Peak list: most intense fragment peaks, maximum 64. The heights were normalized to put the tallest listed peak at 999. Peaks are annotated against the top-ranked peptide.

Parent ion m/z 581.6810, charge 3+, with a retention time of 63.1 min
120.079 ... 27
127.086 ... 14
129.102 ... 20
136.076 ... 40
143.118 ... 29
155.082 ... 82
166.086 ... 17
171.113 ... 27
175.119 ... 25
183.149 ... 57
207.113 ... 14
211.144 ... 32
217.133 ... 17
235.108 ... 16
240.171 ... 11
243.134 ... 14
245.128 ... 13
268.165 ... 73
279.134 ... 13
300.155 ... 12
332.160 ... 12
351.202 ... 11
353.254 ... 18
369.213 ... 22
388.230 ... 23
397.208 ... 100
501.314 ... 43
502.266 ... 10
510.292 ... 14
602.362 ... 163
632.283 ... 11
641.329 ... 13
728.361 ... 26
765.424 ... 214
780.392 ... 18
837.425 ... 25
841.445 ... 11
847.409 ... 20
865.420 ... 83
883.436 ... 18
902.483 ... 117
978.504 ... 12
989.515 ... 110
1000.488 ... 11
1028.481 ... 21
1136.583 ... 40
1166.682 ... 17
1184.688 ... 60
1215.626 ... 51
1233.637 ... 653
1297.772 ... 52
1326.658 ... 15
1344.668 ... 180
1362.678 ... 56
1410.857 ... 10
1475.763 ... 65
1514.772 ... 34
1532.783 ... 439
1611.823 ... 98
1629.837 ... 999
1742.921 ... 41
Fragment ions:
b11-H2O	1166.682
b11	1184.688
b12	1297.772
b13	1410.857
Best hit: APPVRHLIATQLLSNL
Chance of being right: 60%
Likely also present: LPGLEPFSHYTLNVR/3 at m/z 581.65, with y1 175.119, b2 211.144, b3 268.165, y3 388.230, y4 501.314, b5 510.292, y5 602.362, y6 765.424, b8 841.445, y7 902.483, b9 978.504, y8 989.515, y9 1136.583, y10 1233.637, y11 1362.678, y12 1475.763, y13 1532.783, y14 1629.837

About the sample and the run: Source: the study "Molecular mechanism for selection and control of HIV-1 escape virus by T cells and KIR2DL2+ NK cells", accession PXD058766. The study covers Homo sapiens and Human immunodeficiency virus 1. Sample conditions: strain: CD4.221-C*12:02; material: B lymphoblastoid cells; treatment: HIV-1 NL4-3 PolV472A infection; genotype: virus Pol V472A mutant; time: 3 days post infection; extract: HLA class I peptides (W6/32 immunoprecipitation); fraction: even fraction pool. Sample preparation did not include digestion with a protease. Data were collected on Q Exactive HF.